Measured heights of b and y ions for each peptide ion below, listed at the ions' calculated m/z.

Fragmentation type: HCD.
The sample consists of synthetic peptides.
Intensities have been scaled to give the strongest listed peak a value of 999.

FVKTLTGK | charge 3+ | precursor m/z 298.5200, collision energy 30
147.113=500 = y1;153.095=20 = y3(2+);204.134=889 = y2;247.144=50 = b2;305.182=999 = y3;324.208=120 = y6(2+)
375.239=30 = b3;418.266=200 = y4;476.287=130 = b4;519.314=709 = y5;647.409=230 = y6

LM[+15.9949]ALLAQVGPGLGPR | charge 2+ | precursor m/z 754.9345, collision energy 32
261.127=310 = b2;272.172=30 = y2;329.193=100 = y3;332.164=709 = b3;442.277=10 = y4;445.248=310 = b4
558.332=50 = b5;596.352=190 = y6;629.369=50 = b6;653.373=679 = y7;752.441=370 = y8;757.428=30 = b7
856.496=30 = b8;880.500=470 = y9;951.537=999 = y10;1064.621=729 = y11;1177.705=240 = y12;1248.742=470 = y13

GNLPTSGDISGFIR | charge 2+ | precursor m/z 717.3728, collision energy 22
172.072=120 = b2;175.119=10 = y1;285.156=110 = b3;288.203=10 = y2;382.208=10 = b4;492.293=20 = y4
570.288=20 = b6;575.299=999 = y11(2+);579.325=50 = y5;631.841=180 = y12(2+);692.409=20 = y6;807.436=20 = y7
855.421=10 = b9;864.457=60 = y8;951.489=50 = y9;1052.537=40 = y10;1149.590=320 = y11

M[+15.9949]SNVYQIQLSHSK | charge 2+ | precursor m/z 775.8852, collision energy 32
147.113=80 = y1;234.145=100 = y2;235.075=639 = b2;349.118=400 = b3;371.204=230 = y3;448.186=350 = b4
458.236=280 = y4;571.320=200 = y5;699.378=250 = y6;739.308=80 = b6;812.462=310 = y7;940.521=350 = y8
1103.584=999 = y9;1202.653=220 = y10;1316.696=120 = y11

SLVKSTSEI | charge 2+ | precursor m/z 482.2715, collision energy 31
132.102=999 = y1;201.123=679 = b2;261.145=50 = y2;300.192=120 = b3;348.177=70 = y3;515.319=110 = b5
536.256=110 = y5;616.366=90 = b6;664.351=390 = y6;703.398=110 = b7;763.420=739 = y7;832.441=200 = b8

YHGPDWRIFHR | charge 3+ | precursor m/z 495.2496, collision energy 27
175.119=60 = y1;301.130=310 = b2;358.151=40 = b3;457.759=999 = y6(2+);563.799=60 = y8(2+);570.231=180 = b5
572.330=10 = y4;592.310=869 = y9(2+);660.839=60 = y10(2+)

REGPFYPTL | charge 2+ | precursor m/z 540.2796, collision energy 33
132.102=70 = y1;233.150=120 = y2;286.151=10 = b2;330.202=360 = y3;343.172=40 = b3;375.682=10 = b6(2+)
440.225=10 = b4;493.266=20 = y4;587.294=460 = b5;750.357=999 = b6;948.457=70 = b8